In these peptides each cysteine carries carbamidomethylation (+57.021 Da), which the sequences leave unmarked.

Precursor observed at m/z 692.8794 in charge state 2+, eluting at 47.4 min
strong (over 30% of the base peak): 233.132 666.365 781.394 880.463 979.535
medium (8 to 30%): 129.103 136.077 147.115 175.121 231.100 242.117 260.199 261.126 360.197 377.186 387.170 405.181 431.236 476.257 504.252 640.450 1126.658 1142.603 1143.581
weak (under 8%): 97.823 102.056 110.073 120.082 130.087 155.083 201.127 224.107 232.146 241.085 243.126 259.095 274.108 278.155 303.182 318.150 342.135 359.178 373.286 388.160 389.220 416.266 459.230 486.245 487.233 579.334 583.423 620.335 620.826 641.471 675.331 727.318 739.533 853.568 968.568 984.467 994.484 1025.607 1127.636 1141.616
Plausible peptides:
- EETGDNVGPLIIK (confidence 0.99)
Mass error: +14.2 ppm
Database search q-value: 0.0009
Source protein: CDGSH iron-sulfur domain-containing protein 1 (CISD1, Q9NZ45)
Location: 92-104
Taxon: Homo sapiens
Neutral mass: 1383.744 Da
Residues the ladder does not order: G4-D5, N6-V7, P9-L10
Fragment ions:
  102.056 a1
  129.103 y1-H2O
  130.087 y1-NH3
  147.115 y1
  231.100 a2
  241.085 b2-H2O
  259.095 b2
  260.199 y2
  342.135 b3-H2O
  373.286 y3
  583.423 y5
  640.450 y6
  853.568 y8
  1025.607 y10
  1126.658 y11

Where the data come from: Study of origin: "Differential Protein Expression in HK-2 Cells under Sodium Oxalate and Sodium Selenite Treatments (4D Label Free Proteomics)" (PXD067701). Species sampled: Homo sapiens. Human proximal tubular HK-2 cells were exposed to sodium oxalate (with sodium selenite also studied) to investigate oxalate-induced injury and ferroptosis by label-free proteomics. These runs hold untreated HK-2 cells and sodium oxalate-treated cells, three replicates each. Sample conditions: strain: HK-2; material: cells; treatment: sodium oxalate. Proteins were subjected to digestion with trypsin. Instrument: Q Exactive (fragmentation by HCD).